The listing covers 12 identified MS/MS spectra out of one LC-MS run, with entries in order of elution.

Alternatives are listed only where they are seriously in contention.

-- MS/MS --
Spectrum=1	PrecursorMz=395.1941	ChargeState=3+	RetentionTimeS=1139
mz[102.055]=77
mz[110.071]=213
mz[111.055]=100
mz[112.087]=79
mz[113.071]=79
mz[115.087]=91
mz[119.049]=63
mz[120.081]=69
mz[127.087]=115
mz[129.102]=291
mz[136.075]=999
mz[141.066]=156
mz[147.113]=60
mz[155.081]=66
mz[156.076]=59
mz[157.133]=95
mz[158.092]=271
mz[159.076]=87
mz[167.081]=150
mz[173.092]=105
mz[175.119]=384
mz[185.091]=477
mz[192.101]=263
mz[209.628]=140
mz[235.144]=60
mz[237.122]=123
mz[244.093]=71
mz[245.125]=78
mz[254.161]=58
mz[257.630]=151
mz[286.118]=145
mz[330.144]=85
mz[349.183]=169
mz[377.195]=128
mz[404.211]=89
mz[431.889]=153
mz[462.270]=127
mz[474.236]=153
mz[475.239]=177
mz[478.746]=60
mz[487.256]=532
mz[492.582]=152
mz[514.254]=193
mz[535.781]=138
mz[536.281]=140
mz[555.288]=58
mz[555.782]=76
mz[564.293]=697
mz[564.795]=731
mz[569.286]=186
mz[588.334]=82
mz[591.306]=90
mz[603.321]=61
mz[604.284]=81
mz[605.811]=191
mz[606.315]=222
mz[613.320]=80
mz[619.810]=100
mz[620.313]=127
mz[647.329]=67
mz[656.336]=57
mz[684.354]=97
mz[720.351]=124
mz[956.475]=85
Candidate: NAADGAAVHAMR 0.90
Formula: C47H78N18O16S; Precursor error: +3.4 ppm; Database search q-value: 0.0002
Fragment ions: 110.071 (immonium H); 112.087 (immonium R-NH3); 158.092 (a2); 175.119 (y1); 257.630 (y4 2+); 377.195 (y3); 514.254 (y4); 613.320 (y5); 684.354 (y6)

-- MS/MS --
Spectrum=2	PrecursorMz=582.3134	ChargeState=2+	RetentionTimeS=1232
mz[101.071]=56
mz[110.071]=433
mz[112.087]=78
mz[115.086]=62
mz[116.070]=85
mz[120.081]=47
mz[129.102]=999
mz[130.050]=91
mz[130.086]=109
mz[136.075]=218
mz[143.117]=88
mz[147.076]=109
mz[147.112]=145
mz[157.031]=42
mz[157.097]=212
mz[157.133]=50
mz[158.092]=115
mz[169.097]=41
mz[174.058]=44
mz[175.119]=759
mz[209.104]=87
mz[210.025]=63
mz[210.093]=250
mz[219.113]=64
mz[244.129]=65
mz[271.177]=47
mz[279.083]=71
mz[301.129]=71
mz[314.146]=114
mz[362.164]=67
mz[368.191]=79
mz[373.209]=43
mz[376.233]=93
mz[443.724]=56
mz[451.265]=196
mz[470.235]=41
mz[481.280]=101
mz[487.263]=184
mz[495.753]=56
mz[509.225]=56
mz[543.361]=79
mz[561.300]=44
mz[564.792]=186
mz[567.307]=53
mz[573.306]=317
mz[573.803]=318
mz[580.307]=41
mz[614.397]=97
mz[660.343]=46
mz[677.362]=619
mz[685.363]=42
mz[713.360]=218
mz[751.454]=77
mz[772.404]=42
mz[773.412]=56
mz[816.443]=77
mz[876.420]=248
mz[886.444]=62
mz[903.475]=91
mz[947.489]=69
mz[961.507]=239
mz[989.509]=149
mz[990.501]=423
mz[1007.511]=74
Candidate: GVSSRPEYIR 0.99
Formula: C50H82N16O16; Precursor error: +2.4 ppm; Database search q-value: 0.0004
Fragment ions: 112.087 (immonium R-NH3); 129.102 (a2); 136.075 (immonium Y); 157.097 (b2); 158.092 (y1-NH3); 175.119 (y1); 244.129 (b3); 271.177 (y2-NH3); 451.265 (y3); 470.235 (b5-NH3); 487.263 (b5); 495.753 (y8-NH3 2+); 573.306 (precursor-H2O 2+); 573.803 (precursor-NH3 2+); 580.307 (y4); 660.343 (y5-NH3); 677.362 (y5); 685.363 (a7); 713.360 (b7); 816.443 (y6-NH3); 876.420 (b8); 903.475 (y7-NH3); 961.507 (a9); 989.509 (b9); 990.501 (y8-NH3)

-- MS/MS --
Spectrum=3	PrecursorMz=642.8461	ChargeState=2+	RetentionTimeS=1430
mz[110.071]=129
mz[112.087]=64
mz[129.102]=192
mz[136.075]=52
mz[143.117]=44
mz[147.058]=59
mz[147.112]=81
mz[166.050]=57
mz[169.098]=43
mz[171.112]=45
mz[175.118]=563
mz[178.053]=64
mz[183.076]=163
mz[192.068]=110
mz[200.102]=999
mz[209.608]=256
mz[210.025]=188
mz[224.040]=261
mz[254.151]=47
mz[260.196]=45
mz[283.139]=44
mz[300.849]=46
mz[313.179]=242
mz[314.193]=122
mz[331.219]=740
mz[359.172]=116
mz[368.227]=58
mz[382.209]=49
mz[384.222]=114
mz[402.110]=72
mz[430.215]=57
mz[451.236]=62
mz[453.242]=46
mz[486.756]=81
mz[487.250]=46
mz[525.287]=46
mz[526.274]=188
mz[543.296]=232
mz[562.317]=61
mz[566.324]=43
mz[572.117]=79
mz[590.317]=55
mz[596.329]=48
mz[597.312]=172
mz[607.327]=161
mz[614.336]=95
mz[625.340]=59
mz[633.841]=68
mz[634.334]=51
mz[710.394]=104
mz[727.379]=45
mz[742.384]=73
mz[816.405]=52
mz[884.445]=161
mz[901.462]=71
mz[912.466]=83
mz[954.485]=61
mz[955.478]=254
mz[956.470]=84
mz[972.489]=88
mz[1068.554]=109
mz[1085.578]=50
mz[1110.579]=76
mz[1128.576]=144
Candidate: AQIAC[+71.0371]LAPDRR 0.90
Fragment ions: 112.087 (immonium R-NH3); 169.098 (int AP); 175.118 (y1); 183.076 (b2-NH3); 200.102 (b2); 314.193 (y2-NH3); 331.219 (y2); 359.172 (int IAC[+71.0371]); 384.222 (b4); 451.236 (y7 2+); 486.756 (y8 2+); 525.287 (y4-H2O); 526.274 (y4-NH3); 543.296 (y4); 596.329 (y5-H2O); 597.312 (y5-NH3); 607.327 (y10 2+); 614.336 (y5); 633.841 (precursor-H2O 2+); 634.334 (precursor-NH3 2+); 710.394 (y6-NH3); 742.384 (b7); 884.445 (y7-NH3); 901.462 (y7); 954.485 (b9); 955.478 (y8-NH3); 972.489 (y8); 1068.554 (y9-NH3); 1085.578 (y9); 1110.579 (b10)

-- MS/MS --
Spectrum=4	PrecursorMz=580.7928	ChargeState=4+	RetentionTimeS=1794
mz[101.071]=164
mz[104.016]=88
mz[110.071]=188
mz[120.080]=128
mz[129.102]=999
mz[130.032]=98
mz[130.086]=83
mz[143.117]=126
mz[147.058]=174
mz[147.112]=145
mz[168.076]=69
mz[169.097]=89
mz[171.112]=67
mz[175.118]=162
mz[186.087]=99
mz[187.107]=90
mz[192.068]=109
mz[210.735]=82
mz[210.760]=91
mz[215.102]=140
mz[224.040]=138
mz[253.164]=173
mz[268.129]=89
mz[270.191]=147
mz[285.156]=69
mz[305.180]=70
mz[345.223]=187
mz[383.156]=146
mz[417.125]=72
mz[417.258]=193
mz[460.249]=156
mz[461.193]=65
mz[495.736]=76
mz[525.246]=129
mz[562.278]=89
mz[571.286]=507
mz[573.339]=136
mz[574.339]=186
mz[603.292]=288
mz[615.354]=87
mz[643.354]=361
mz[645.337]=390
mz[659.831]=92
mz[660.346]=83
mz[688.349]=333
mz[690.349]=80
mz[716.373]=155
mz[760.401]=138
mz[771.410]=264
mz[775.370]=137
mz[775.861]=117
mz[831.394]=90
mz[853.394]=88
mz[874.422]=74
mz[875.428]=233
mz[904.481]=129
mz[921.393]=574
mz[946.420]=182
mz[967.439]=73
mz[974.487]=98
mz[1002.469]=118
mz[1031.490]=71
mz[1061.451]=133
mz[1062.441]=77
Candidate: IRFPEQC[+71.0371]GIGVKPC[+71.0371]SEEGTK 0.90
Fragment ions: 101.071 (immonium Q); 120.080 (immonium F); 129.102 (y1-H2O); 130.086 (y1-NH3); 147.112 (y1); 253.164 (b2-NH3); 270.191 (b2); 305.180 (y3); 417.258 (b3); 525.246 (y9 2+); 603.292 (y11 2+); 615.354 (a5); 643.354 (b5); 659.831 (y12 2+); 688.349 (y13 2+); 771.410 (b6); 775.370 (y14 2+); 921.393 (y8); 974.487 (a8); 1002.469 (b8)

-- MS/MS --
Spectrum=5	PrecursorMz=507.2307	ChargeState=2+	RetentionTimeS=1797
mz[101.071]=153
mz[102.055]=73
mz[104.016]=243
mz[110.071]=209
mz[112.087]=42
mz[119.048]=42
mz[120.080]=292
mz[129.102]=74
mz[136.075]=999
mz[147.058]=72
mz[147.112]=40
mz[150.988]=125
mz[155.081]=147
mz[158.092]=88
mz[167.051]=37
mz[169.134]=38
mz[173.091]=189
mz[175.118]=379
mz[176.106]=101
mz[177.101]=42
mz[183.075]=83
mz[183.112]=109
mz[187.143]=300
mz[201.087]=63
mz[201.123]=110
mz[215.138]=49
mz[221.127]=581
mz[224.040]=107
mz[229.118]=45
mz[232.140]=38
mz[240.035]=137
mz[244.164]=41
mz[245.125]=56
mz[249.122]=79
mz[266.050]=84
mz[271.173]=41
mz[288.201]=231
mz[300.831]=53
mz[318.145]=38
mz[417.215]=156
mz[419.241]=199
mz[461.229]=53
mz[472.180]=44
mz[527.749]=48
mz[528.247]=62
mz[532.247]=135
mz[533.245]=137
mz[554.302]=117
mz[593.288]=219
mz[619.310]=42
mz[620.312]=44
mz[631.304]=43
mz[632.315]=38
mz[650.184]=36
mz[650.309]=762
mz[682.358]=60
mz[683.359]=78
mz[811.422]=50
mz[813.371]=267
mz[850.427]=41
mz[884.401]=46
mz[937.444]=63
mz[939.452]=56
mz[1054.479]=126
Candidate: EAYGC[+71.0371]MLR 0.90
Fragment ions: 102.055 (a1); 112.087 (immonium R-NH3); 136.075 (immonium Y); 158.092 (y1-NH3); 173.091 (a2); 175.118 (y1); 183.075 (b2-H2O); 201.087 (b2); 271.173 (y2-NH3); 288.201 (y2); 419.241 (y3); 593.288 (y4); 650.309 (y5); 813.371 (y6); 884.401 (y7)

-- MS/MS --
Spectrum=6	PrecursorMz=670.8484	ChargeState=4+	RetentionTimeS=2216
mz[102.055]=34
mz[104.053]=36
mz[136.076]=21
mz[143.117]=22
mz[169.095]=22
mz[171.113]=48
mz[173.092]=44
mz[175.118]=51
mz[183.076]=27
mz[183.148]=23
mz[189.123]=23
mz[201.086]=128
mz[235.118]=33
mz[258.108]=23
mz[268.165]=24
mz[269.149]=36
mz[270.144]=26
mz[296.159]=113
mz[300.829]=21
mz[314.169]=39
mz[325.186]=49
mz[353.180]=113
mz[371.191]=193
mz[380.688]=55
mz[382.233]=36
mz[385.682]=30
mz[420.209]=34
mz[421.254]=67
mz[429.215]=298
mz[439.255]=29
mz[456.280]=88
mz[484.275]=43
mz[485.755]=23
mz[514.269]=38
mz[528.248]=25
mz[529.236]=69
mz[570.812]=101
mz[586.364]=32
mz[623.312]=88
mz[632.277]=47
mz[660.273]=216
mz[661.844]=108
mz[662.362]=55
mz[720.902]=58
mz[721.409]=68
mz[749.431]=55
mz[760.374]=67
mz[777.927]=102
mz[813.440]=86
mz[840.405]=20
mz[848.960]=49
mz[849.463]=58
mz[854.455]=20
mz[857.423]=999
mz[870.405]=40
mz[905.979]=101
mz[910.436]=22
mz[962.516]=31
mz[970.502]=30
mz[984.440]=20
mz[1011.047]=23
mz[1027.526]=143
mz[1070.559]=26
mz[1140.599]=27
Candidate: RGEEGMPLNAANPRPNNIYGQIIR 0.90
Formula: C114H186N38O35S; Precursor error: -0.7 ppm; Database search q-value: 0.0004
Fragment ions: 102.055 (immonium E); 104.053 (immonium M); 136.076 (immonium Y); 175.118 (y1); 325.186 (int PLN); 528.248 (b10 2+); 529.236 (b5); 586.364 (y5); 632.277 (a6); 660.273 (b6); 720.902 (y12 2+); 721.409 (y12 2+ M+1); 749.431 (y6); 777.927 (y13 2+); 813.440 (y14 2+); 848.960 (y15 2+); 849.463 (y15 2+ M+1); 870.405 (b8); 905.979 (y16 2+); 962.516 (y17 2+); 984.440 (b9); 1011.047 (y18 2+)
Apparently also in the isolation window: EALGLPHSDVFR [z=2] - 201.086 (b2); 314.169 (b3); 371.191 (b4); 421.254 (y3); 484.275 (b5); 623.312 (y5); 760.374 (y6); 857.423 (y7); 970.502 (y8); 1027.526 (y9)

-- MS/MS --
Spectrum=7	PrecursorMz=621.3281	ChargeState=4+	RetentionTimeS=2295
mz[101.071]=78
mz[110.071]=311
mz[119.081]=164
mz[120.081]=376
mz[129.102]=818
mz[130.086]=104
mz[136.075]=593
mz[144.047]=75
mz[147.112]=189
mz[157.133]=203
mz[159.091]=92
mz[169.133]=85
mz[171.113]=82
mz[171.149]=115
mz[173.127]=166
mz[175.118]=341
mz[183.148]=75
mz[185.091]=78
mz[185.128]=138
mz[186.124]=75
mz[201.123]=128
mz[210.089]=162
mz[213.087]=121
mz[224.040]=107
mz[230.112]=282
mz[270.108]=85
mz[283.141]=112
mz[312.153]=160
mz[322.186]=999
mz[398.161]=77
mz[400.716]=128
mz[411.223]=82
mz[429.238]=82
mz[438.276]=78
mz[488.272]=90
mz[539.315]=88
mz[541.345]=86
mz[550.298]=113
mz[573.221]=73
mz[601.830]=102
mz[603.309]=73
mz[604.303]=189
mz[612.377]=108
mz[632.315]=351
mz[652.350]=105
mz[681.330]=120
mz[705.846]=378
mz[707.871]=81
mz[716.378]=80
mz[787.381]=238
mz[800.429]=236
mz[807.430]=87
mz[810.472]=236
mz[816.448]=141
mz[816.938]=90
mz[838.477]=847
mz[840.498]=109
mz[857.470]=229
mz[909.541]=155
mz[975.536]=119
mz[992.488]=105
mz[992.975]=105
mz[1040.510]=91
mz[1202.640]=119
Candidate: IASVKPDVVYFGGC[+71.0371]HPEAGPLVR 0.90
Fragment ions: 110.071 (immonium H); 120.081 (immonium F); 136.075 (immonium Y); 157.133 (a2); 175.118 (y1); 185.091 (int PD-CO); 185.128 (b2); 213.087 (int PD); 312.153 (int PDV); 411.223 (int PDVV); 488.272 (y9 2+); 541.345 (y5); 601.830 (b11-NH3 2+); 612.377 (y6); 632.315 (y12 2+); 705.846 (y13 2+); 787.381 (y14 2+); 810.472 (b8); 838.477 (y8); 909.541 (b9); 975.536 (y9); 992.488 (y18 2+); 1202.640 (b11-NH3)

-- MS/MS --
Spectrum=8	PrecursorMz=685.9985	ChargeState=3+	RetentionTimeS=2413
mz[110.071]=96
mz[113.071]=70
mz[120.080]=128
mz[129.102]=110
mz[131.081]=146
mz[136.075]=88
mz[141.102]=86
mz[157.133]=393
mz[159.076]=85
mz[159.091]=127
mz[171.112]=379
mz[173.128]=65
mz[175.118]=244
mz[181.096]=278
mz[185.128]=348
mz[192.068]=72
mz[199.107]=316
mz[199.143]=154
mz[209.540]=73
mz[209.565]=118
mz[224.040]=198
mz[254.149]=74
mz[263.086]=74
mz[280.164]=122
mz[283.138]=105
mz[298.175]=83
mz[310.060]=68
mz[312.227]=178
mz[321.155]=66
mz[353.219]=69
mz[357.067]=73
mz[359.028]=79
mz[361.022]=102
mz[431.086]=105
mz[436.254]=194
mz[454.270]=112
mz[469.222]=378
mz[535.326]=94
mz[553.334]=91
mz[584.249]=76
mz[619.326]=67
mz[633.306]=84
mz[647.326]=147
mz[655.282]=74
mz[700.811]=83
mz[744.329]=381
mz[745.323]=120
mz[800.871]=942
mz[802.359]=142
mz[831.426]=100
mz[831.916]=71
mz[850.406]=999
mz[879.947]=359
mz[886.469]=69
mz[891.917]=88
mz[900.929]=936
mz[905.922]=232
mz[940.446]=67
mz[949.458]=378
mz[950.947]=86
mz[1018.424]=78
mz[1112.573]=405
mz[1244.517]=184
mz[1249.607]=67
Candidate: GTPTVISRPESEFADMYR 0.99
Formula: C89H138N24O30S; Precursor error: +0.3 ppm; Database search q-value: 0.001
Fragment ions: 120.080 (immonium F); 131.081 (a2); 136.075 (immonium Y); 159.076 (b2); 171.112 (int TP-CO); 175.118 (y1); 181.096 (int TP-H2O); 199.107 (int TP); 280.164 (int PTV-H2O); 298.175 (int PTV); 321.155 (y2-NH3); 469.222 (y3); 584.249 (y4); 633.306 (y16 3+); 655.282 (y5); 700.811 (y11 2+); 744.329 (y12 2+); 800.871 (y13 2+); 802.359 (y6); 850.406 (y14 2+); 891.917 (y15-H2O 2+); 900.929 (y15 2+); 940.446 (y16-H2O 2+); 949.458 (y16 2+); 1018.424 (y8); 1244.517 (y10)

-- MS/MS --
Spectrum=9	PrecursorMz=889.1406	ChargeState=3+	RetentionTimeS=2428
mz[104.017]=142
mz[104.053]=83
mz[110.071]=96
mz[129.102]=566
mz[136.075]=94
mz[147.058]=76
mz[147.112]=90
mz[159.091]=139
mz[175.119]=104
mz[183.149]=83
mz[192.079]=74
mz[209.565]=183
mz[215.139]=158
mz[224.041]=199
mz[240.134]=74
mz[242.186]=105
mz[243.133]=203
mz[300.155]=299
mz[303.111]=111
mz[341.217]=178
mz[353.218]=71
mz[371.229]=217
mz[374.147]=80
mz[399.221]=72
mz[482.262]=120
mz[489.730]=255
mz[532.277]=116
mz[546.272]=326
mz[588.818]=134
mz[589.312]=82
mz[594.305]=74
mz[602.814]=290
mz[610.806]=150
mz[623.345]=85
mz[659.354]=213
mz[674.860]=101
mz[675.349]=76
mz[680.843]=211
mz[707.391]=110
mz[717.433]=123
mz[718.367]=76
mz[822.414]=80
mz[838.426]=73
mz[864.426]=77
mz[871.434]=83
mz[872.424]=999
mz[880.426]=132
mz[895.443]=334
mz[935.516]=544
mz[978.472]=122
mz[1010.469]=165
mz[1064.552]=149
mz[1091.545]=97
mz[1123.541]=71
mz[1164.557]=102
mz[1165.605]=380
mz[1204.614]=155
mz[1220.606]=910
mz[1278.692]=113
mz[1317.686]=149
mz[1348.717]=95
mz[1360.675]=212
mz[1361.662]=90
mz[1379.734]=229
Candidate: KFHQQHGDIILKPLDGMGGASIFR 0.90
Formula: C120H189N35O32S; Precursor error: +1.5 ppm; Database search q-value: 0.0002
Fragment ions: 104.053 (immonium M); 110.071 (immonium H); 175.119 (y1); 303.111 (int GMGG); 399.221 (int GDII); 489.730 (b8 2+); 546.272 (b9 2+); 594.305 (b10-NH3 2+); 602.814 (b10 2+); 610.806 (y12 2+); 659.354 (b11 2+); 674.860 (y13 2+); 707.391 (y7); 838.426 (y8); 895.443 (y9); 978.472 (b8); 1010.469 (y10); 1091.545 (b9); 1123.541 (y11); 1204.614 (b10); 1220.606 (y12); 1317.686 (b11); 1348.717 (y13)

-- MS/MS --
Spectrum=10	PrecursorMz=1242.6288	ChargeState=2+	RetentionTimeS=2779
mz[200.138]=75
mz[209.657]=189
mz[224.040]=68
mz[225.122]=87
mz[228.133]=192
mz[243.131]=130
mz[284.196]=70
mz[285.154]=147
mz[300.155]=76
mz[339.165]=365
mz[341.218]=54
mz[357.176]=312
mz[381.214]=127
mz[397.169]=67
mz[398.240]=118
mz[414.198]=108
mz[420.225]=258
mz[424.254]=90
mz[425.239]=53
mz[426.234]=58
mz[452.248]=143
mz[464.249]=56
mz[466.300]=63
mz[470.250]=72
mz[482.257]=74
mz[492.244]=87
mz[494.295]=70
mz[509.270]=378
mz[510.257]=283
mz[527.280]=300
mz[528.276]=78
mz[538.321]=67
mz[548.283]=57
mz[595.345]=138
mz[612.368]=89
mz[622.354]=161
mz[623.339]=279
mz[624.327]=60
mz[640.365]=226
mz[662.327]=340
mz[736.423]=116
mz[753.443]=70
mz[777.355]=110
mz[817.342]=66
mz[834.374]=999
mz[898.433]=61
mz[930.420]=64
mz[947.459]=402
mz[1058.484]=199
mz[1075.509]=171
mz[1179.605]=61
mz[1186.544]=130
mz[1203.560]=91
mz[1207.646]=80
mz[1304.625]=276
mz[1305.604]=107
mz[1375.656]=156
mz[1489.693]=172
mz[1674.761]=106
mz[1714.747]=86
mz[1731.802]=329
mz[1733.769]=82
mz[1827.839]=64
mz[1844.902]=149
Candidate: ELNLGILGGQNATQQIGDNQC[+71.0371]VK 0.90
Fragment ions: 200.138 (int LN-CO); 225.122 (b2-H2O); 228.133 (int LN); 243.131 (b2); 284.196 (int LGI); 285.154 (int NLG); 339.165 (b3-H2O); 341.218 (int LNL); 357.176 (b3); 398.240 (int LNLG); 414.198 (int QIGD); 420.225 (y3); 452.248 (b4-H2O); 509.270 (b5-H2O); 510.257 (b5-NH3); 527.280 (b5); 548.283 (y4); 612.368 (a6); 622.354 (b6-H2O); 623.339 (b6-NH3); 640.365 (b6); 662.327 (y5); 736.423 (b7-NH3); 753.443 (b7); 777.355 (y6); 817.342 (y7-NH3); 834.374 (y7); 930.420 (y8-NH3); 947.459 (y8); 1058.484 (y9-NH3); 1075.509 (y9); 1186.544 (y10-NH3); 1203.560 (y10); 1304.625 (y11); 1375.656 (y12); 1489.693 (y13); 1674.761 (y15); 1731.802 (y16); 1827.839 (y17-NH3); 1844.902 (y17)

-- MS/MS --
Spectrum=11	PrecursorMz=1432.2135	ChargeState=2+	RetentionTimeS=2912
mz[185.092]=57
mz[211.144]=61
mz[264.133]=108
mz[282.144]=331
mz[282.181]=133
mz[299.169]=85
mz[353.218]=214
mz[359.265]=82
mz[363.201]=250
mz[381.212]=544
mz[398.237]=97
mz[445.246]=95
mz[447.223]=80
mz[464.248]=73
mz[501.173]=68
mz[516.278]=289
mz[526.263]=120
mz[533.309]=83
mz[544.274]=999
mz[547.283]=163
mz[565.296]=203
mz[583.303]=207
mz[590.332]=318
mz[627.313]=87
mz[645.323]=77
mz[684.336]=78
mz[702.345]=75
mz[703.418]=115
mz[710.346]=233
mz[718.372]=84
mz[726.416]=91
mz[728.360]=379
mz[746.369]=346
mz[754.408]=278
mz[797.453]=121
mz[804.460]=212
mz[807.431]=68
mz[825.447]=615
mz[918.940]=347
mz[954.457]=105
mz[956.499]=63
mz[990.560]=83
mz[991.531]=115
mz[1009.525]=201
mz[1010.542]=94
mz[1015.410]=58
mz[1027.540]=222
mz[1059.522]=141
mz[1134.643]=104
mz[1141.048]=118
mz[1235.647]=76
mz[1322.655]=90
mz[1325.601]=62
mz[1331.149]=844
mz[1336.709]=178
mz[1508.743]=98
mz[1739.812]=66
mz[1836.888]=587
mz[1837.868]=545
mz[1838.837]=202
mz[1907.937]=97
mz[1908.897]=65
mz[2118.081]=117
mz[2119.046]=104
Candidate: TTPPSVYPLAPGC[+71.0371]GDTTGSSVTLGC[+71.0371]LVK 0.90
Fragment ions: 185.092 (b2-H2O); 211.144 (int PL); 282.144 (b3-H2O); 282.181 (int PLA); 359.265 (y3); 381.212 (int PPSV); 447.223 (int PSVY); 501.173 (int PGC[+71.0371]GD); 516.278 (y4-NH3); 533.309 (y4); 544.274 (int PPSVY); 565.296 (b6-H2O); 583.303 (b6); 590.332 (y5); 703.418 (y6); 718.372 (a7); 728.360 (b7-H2O); 746.369 (b7); 804.460 (y7); 918.940 (y18 2+); 954.457 (y19 2+); 956.499 (b9); 990.560 (y9); 1009.525 (b10-H2O); 1027.540 (b10); 1059.522 (y21 2+); 1141.048 (y22 2+); 1235.647 (y12); 1322.655 (y26-NH3 2+); 1331.149 (y26 2+); 1336.709 (y13); 1508.743 (y15); 1739.812 (y17); 1836.888 (y18); 1907.937 (y19); 2118.081 (y21)

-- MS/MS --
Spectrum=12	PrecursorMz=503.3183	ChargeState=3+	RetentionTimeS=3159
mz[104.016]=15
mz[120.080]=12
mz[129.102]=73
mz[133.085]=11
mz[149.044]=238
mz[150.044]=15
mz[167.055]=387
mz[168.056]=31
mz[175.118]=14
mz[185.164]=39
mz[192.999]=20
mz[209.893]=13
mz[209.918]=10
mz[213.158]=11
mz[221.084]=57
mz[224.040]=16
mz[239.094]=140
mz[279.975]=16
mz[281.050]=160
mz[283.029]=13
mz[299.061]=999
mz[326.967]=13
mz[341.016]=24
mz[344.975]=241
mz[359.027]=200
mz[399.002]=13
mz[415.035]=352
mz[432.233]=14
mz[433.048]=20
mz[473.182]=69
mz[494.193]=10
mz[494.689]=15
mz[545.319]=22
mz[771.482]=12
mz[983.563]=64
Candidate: VLALKPDLILAWR 0.90
Formula: C73H122N18O16; Precursor error: +2.9 ppm; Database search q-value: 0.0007
Fragment ions: 175.118 (y1); 185.164 (a2); 213.158 (b2); 432.233 (y3); 545.319 (y4); 771.482 (y6); 983.563 (y8)

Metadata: Protein digestion was performed with trypsin. Mass spectrometer: Q Exactive HF.